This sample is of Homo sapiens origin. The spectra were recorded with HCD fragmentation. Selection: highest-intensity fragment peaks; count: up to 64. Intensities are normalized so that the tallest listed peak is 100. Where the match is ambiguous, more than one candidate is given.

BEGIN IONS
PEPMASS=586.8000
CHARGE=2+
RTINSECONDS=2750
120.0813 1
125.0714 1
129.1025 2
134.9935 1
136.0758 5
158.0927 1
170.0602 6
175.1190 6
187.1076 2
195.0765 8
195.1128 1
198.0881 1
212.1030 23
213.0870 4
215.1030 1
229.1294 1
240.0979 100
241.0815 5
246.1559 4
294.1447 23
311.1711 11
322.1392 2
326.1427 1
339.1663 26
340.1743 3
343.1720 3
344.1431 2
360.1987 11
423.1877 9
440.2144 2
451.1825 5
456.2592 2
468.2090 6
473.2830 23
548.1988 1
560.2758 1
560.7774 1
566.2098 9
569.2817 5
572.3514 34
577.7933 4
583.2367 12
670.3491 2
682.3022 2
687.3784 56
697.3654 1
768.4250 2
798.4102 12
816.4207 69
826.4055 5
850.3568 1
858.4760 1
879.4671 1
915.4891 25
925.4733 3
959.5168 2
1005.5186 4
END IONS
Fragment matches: y1 +R at 175.1190, y2 +A at 246.1559, y3 +N at 360.1987, y4 +L at 473.2830, y5 +V at 572.3514, y6 +D at 687.3784, y7 +E at 816.4207, y8 +V at 915.4891, y1-NH3 at 158.0927, y2-NH3 at 229.1294, y3-NH3 at 343.1720, y4-NH3 at 456.2592, y6-NH3 at 670.3491, y7-H2O at 798.4102, b2-H2O at 240.0979, b2-NH3 at 241.0815, b3-H2O at 339.1663, b4-H2O at 468.2090, b5-H2O at 583.2367, b6-H2O at 682.3022, precursor-H2O^2 at 577.7933, int DV-CO at 187.1076, int DV at 215.1030, int VED at 344.1431
Putative peptide: [+42.0106]-TNVEDVLNAR
How sure: very high
Modified residues: acetylation on the N-terminus | Calculated monoisotopic mass: 1171.5833 Da | Error: +1.8 ppm | Cleavages seen: 8 of 9 | Source protein: Coiled-coil domain-containing protein 43 (CCDC43, Q96MW1) | Position in protein: 168-177 | Protein's organism: Homo sapiens